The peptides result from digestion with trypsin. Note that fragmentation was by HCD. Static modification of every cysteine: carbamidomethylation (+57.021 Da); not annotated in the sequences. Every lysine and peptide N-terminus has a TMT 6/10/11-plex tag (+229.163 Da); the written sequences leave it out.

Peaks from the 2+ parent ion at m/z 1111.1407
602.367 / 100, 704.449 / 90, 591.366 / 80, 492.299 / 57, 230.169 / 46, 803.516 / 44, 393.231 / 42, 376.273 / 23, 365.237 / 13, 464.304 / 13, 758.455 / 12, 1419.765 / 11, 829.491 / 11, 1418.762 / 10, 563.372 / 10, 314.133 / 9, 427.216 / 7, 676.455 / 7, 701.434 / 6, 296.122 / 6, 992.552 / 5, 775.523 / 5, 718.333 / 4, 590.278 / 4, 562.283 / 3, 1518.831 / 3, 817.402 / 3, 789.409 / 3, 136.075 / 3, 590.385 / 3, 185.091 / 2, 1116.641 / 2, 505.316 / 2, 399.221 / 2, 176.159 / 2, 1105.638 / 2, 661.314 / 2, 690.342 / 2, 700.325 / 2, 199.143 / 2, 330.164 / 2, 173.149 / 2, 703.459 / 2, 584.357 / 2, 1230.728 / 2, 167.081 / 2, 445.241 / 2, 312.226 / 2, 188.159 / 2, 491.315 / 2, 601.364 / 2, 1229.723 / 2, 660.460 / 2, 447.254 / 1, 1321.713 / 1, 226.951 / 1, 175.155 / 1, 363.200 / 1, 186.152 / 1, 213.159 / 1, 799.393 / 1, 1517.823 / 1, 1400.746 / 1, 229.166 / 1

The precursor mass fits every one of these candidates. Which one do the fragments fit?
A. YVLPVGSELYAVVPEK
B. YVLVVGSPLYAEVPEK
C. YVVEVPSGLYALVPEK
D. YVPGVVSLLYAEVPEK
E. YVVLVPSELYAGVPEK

The peptide is YVVLVPSELYAGVPEK (E).

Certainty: very high
Fragment matches: 376.273 is y1; 505.316 is y2; 602.367 is y3; 701.434 is y4; 758.455 is y5; 829.491 is y6; 992.552 is y7; 1105.638 is y8; 1321.713 is y10; 1418.762 is y11; 1517.823 is y12; 393.231 is b1; 492.299 is b2; 591.366 is b3; 704.449 is b4; 803.516 is b5; 1116.641 is b8; 1229.723 is b9; 584.357 is y3-H2O; 1400.746 is y11-H2O; 365.237 is a1; 464.304 is a2; 563.372 is a3; 676.455 is a4; 775.523 is a5; 167.081 is internal PS-H2O; 185.091 is internal PS; 199.143 is internal VV; 213.159 is internal VL; 296.122 is internal PSE-H2O; 312.226 is internal VVL; 314.133 is internal PSE; 330.164 is internal SEL; 427.216 is internal PSEL; 590.278 is internal PSELY; 661.314 is internal PSELYA; 136.075 is imm Y; 230.169 is whole tag; 1230.728 is b9 iso1; 1419.765 is y11 iso1